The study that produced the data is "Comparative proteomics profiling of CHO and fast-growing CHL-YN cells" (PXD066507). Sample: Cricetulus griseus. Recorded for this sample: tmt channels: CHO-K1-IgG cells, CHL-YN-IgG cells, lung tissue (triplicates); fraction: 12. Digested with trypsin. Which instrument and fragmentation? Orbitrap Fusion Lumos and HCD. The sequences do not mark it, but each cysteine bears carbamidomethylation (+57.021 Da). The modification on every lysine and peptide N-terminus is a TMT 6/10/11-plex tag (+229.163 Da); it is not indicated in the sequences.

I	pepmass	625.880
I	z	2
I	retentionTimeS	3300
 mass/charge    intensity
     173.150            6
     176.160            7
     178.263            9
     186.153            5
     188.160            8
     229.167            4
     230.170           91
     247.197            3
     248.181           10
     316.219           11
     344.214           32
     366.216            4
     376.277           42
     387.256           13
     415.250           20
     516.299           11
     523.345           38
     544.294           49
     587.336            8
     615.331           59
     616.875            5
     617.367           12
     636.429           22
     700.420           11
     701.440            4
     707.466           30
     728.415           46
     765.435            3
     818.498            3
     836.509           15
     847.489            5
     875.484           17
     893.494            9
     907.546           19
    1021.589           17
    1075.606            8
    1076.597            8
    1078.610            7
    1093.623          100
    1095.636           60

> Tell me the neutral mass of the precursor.
It is 1249.745 Da, since (m/z − 1.00728) × 2 gives that value.

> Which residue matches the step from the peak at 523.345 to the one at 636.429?
The residue mass of leucine or isoleucine (L/I) is 113.084, which matches the gap of 113.084.

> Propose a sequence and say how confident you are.
NAEALFK (prob. 99%)

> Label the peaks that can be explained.
376.277 is y1, 523.345 is y2, 636.429 is y3, 707.466 is y4, 836.509 is y5, 907.546 is y6, 344.214 is b1, 415.250 is b2, 544.294 is b3, 615.331 is b4, 728.415 is b5, 875.484 is b6, 818.498 is y5-H2O, 316.219 is a1, 387.256 is a2, 516.299 is a3, 587.336 is a4, 700.420 is a5, 847.489 is a6, 616.875 is p-H2O^2, 617.367 is p-NH3^2, 230.170 is intact tag

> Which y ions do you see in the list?
y1, y2, y3, y4, y5 and y6.

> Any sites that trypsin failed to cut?
There are none.